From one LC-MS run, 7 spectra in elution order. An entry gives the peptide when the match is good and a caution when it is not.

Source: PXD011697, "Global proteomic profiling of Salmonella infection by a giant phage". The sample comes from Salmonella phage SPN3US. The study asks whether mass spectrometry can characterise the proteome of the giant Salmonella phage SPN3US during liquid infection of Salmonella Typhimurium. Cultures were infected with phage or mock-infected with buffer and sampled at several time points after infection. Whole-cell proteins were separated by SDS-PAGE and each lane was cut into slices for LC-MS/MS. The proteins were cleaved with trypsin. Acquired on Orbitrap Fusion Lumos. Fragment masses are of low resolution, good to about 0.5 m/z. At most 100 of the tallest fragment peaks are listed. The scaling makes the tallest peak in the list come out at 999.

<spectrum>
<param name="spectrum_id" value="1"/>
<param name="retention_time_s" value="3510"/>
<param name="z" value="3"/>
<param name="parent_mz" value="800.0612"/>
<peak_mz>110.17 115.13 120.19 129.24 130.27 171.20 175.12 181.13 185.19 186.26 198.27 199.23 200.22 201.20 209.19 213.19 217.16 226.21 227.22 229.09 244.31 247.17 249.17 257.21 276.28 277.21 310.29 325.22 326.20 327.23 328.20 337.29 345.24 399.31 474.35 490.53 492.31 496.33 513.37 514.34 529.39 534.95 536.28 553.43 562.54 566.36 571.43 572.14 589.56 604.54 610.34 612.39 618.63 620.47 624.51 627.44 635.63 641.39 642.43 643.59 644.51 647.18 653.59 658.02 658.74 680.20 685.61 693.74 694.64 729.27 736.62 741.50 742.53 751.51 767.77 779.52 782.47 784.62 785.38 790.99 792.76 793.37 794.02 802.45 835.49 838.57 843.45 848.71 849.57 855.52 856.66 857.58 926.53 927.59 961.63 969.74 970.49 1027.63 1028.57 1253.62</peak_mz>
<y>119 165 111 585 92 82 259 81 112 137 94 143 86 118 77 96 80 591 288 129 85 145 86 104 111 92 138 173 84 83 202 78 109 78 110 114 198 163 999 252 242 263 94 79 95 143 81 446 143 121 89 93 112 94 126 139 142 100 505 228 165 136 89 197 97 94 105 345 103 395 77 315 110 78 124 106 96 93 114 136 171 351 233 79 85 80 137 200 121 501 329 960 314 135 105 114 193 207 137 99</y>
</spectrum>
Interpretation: TDKFKFEM[Oxidation]TPETANVEPQIR via the M+1 peak
Assignment confidence: 99%
PTMs: oxidation on M8 | From protein: Uncharacterized protein (SPN3US_0057, G5DEF0) | Protein's organism: Salmonella phage | Residues whose order the peaks leave open: T1-D2, F6-E7, M8-T9, P10-E11, P17-I19
Annotation: imm F = 120.19, y1 = 175.12, b2 = 217.16, b3-NH3 = 328.20, b3 = 345.24, y3-NH3 = 399.31, b4 = 492.31, y4-NH3 = 496.33, y4 = 513.37, y4 13C = 514.34, b10-H2O++ = 612.39, b5 = 620.47, y11++ = 627.44, y5 = 642.43, y5 13C = 643.59, b12++ = 736.62, y6 = 741.50, y6 13C = 742.53, y13++ = 751.51, prec-H2O+++ = 794.02, y7-NH3 = 838.57, y7 = 855.52, y7 13C = 856.66, y8 = 926.53, y8 13C = 927.59, y9 = 1027.63, y9 13C = 1028.57, y11 = 1253.62

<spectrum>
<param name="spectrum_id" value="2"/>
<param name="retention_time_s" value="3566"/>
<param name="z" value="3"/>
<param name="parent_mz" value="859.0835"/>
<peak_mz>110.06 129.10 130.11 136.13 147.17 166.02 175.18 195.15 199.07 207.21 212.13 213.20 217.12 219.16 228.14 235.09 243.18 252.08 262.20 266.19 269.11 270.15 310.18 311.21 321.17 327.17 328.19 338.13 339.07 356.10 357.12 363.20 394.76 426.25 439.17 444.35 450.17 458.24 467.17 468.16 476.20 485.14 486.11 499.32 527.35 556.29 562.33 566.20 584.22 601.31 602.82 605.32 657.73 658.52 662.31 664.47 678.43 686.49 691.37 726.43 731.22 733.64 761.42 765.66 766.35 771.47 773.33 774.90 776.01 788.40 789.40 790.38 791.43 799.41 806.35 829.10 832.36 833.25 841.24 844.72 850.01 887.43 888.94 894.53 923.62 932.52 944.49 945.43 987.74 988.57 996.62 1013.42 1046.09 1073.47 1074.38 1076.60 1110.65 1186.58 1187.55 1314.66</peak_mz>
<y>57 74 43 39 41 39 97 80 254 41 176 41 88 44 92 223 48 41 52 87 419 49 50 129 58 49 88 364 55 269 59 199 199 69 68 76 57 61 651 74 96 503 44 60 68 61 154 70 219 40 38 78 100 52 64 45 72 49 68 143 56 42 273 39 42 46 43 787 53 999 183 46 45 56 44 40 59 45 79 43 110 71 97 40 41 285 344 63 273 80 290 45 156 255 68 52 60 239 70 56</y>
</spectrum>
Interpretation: N[Ammonia-loss]NGSEVQSLDPHKIEGVPESNVSR
Assignment confidence: 35%
Other possibilities: NN[Ammonia-loss]GSEVQSLDPHKIEGVPESNVSR, probability 35%
The doubt is over which residue is modified.
Annotation, assuming the first: imm H = 110.06, y1 = 175.18, b2 = 212.13, b3-NH3 = 252.08, y2 = 262.20, b3 = 269.11, a4 = 328.19, b4-H2O = 338.13, b4 = 356.10, b4 13C = 357.12, y7++ = 394.76, b5-H2O = 467.17, b5 = 485.14, b5 13C = 486.11, y5 = 562.33, b6-H2O = 566.20, b6 = 584.22, y12++ = 657.73, y6 = 691.37, y13++ = 726.43, y14++ = 774.90, y7 = 788.40, y7 13C = 789.40, b8 = 799.41, y8 = 887.43, y16++ = 888.94, y17++ = 932.52, y9 = 944.49, y9 13C = 945.43, y18-H2O++ = 987.74, y18++ = 996.62, y19++ = 1046.09, y10 = 1073.47, y10 13C = 1074.38, y20++ = 1110.65, y11 = 1186.58, y11 13C = 1187.55, y12 = 1314.66

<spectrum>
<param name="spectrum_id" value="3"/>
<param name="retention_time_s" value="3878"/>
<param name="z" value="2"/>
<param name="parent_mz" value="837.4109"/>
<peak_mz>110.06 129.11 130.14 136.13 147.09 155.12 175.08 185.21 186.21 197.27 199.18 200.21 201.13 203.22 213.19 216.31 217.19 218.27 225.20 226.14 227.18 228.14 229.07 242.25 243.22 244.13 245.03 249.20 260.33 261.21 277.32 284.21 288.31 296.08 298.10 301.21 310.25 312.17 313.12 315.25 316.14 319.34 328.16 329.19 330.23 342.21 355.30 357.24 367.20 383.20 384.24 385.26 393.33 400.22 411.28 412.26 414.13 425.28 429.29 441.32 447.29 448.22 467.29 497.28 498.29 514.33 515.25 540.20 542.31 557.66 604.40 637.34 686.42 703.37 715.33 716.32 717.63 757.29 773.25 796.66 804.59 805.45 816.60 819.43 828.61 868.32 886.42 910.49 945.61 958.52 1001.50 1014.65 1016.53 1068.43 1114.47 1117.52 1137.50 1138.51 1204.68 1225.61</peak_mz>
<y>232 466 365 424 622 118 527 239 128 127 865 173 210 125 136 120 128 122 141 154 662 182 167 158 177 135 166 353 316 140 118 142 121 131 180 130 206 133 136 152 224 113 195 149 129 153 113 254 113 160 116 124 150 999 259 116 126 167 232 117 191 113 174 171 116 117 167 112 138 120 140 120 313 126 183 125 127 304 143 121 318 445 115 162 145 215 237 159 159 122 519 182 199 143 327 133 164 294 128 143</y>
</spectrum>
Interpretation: LITTMLDEAGNN[Deamidated]AGPR
Assignment confidence: 85%
Other possibilities: LITTMLDEAGN[Deamidated]NAGPR, probability 15%
The doubt is over which residue is modified.
PTMs: deamidation on N12 | Precursor mass error: -1.1 ppm | From protein: Uncharacterized protein (SPN3US_0043, G5DED6) | Protein's organism: Salmonella phage | Residues whose order the peaks leave open: G10-N11, G14-P15
Annotation, assuming the first: y1 = 175.08, a2 = 199.18, b2 = 227.18, b3-H2O = 310.25, y3-NH3 = 312.17, b3 = 328.16, y3 = 329.19, y4-NH3 = 383.20, y4 = 400.22, b4-H2O = 411.28, b4 = 429.29, y5-H2O = 497.28, y5 = 515.25, b5-H2O = 542.31, y7 = 686.42, y8 = 757.29, prec-H2O++ = 828.61, y9 = 886.42, y10 = 1001.50, y11 = 1114.47

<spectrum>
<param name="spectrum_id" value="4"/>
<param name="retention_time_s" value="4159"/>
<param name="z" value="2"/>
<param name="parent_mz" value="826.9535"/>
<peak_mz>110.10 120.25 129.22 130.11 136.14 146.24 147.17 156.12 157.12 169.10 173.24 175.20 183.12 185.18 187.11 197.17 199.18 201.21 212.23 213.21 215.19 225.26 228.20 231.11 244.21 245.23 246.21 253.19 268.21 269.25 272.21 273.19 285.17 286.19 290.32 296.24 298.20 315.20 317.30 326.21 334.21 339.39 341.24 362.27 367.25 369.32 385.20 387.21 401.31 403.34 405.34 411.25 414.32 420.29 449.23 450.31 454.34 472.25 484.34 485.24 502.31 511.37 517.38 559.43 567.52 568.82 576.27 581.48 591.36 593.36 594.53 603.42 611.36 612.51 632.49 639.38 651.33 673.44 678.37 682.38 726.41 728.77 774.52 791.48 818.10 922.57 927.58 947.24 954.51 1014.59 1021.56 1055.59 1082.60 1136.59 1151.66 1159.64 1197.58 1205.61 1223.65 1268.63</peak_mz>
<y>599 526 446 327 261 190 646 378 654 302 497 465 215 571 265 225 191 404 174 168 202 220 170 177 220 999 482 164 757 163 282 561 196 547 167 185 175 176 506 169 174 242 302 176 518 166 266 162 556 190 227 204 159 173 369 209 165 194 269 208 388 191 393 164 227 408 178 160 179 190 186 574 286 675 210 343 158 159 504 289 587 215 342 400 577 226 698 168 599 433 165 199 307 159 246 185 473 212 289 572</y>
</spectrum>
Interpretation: [Delta:H(2)C(2)]-VFQTHSPVVDSIAVK
Assignment confidence: 90%
PTMs: an acetaldehyde adduct on the N-terminus | Precursor mass error: -0.5 ppm | Residues whose order the peaks leave open: V1-F2, P7-V8, A13-V14
Annotation: imm H = 110.10, imm F = 120.25, y1-H2O = 129.22, y1 = 147.17, y2-H2O = 228.20, a2 = 245.23, b2 = 273.19, y3 = 317.30, b3 = 401.31, b4-H2O = 484.34, b4 = 502.31, y5 = 517.38, a5 = 611.36, b11++ = 612.51, y6 = 632.49, b5 = 639.38, b6 = 726.41, prec-H2O++ = 818.10, b8 = 922.57, y9 = 927.58, y10 = 1014.59, b9 = 1021.56, b10 = 1136.59, y11 = 1151.66, b11-H2O = 1205.61, b11 = 1223.65

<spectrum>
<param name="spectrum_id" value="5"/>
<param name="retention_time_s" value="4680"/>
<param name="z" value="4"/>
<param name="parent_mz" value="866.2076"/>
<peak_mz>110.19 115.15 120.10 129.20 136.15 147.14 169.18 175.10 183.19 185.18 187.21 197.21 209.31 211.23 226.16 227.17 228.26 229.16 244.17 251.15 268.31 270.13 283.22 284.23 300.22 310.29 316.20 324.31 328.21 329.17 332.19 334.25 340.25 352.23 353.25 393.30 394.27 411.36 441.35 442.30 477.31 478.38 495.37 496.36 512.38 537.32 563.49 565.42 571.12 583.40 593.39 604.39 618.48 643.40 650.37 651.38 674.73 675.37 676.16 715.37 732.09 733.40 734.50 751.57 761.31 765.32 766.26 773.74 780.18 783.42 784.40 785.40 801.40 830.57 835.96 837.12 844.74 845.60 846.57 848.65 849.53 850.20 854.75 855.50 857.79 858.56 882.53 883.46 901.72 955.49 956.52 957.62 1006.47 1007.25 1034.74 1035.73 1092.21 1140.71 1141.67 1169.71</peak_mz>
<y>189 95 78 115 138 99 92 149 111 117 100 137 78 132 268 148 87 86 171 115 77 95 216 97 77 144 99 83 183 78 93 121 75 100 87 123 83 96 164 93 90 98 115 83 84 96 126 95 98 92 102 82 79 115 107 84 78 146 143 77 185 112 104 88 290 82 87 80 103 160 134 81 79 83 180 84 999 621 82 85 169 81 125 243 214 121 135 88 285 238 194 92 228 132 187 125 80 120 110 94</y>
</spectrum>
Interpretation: MPVITTASVPQGPNGPLIPEIHAN[Deamidated]APHAQYIAR
Assignment confidence: 85%
PTMs: deamidation on N24 | Precursor mass error: +2.5 ppm | Residues whose order the peaks leave open: M1-V3, A7-S8, V9-G12, N14-G15, P16-L17, P19-A25, P26-A28, Q29-A32
Annotation: imm H = 110.19, imm Y = 136.15, y1 = 175.10, a3 = 300.22, b3 = 328.21, b4 = 441.35, b6 = 643.40, y5 = 650.37, b8-H2O = 783.42, b8 = 801.40, y15++ = 844.74, y16++ = 901.72, y8 = 955.49, y18++ = 1006.47, y20++ = 1092.21, y21++ = 1140.71

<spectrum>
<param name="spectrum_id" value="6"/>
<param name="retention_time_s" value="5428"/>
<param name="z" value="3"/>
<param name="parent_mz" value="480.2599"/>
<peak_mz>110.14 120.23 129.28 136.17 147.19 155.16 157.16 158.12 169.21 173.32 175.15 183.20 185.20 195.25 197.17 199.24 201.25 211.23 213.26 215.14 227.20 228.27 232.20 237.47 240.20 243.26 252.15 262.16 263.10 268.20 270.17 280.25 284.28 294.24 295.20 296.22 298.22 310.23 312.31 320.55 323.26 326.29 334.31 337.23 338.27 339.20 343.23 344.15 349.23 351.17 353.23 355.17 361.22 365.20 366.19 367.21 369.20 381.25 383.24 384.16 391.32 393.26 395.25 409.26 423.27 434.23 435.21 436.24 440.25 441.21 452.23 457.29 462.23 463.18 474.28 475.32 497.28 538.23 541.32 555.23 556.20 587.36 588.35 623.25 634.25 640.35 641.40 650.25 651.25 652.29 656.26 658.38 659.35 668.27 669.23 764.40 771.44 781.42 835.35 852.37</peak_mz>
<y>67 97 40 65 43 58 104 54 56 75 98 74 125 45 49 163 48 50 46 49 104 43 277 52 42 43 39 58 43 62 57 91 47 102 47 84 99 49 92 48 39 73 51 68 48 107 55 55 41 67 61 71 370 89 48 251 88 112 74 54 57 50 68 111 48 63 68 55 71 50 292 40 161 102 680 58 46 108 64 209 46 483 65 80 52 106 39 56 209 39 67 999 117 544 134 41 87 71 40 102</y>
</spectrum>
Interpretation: GNT[Dehydrated]GENLLALLEGR
Assignment confidence: 55%
Other possibilities: GNTGE[Dehydrated]NLLALLEGR, probability 30%
The doubt is over which residue is modified.
Annotation, assuming the first: y1-H2O = 157.16, y1 = 175.15, a3 = 227.20, y2 = 232.20, y5++ or b4-H2O = 294.24, y3-H2O = 343.23, y3 = 361.22, y4 = 474.28, y4 13C = 475.32, b6-NH3 = 538.23, b6 = 555.23, b6 13C = 556.20, y5 = 587.36, y5 13C = 588.35, y6-H2O = 640.35, b7-NH3 = 651.25, b7-NH3 13C = 652.29, y6 = 658.38, y6 13C = 659.35, b7 = 668.27, b7 13C = 669.23, y7 = 771.44, b8 = 781.42, b9 = 852.37

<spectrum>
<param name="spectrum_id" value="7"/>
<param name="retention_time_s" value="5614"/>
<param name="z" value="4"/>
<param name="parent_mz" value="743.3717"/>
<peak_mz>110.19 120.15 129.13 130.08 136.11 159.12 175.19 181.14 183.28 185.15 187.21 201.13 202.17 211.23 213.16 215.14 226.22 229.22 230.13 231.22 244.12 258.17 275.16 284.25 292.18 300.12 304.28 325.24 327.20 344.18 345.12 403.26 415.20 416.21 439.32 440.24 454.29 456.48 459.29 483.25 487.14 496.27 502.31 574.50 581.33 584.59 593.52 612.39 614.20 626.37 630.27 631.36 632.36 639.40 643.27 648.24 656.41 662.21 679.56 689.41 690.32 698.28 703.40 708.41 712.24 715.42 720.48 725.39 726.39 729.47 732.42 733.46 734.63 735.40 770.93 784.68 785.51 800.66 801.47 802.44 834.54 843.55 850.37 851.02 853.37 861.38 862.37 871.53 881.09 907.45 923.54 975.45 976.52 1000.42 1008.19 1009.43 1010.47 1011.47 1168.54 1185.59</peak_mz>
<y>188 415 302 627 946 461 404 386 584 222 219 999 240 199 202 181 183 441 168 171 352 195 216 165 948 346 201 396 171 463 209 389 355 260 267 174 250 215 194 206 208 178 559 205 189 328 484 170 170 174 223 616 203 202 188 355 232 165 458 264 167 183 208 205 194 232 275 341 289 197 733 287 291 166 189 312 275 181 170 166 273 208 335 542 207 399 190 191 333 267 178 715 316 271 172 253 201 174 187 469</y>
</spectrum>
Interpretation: YQFGLFDKEGNWTVVPINETEVVER via the M+1 peak
Assignment confidence: 95%
PTMs: none | Residues whose order the peaks leave open: Y1-Q2, L5-D7, K8-V14, V15-I17
Annotation: imm F = 120.15, imm Y = 136.11, imm W = 159.12, y1 = 175.19, b2-NH3 = 275.16, b2 = 292.18, y2 = 304.28, y3 = 403.26, b3 = 439.32, b4 = 496.27, y4 = 502.31, a5 = 581.33, b10++ or y10++ = 593.52, y5 = 631.36, y5 13C = 632.36, y6-NH3 = 715.42, y6 = 732.42, y6 13C = 733.46, b14-H2O++ = 834.54, b14++ = 843.55, b7-H2O = 853.37, y7 = 861.38, y7 13C = 862.37, b7 = 871.53, y8 = 975.45, y8 13C = 976.52, b10-NH3 or y10-NH3 = 1168.54, y10 or b10 = 1185.59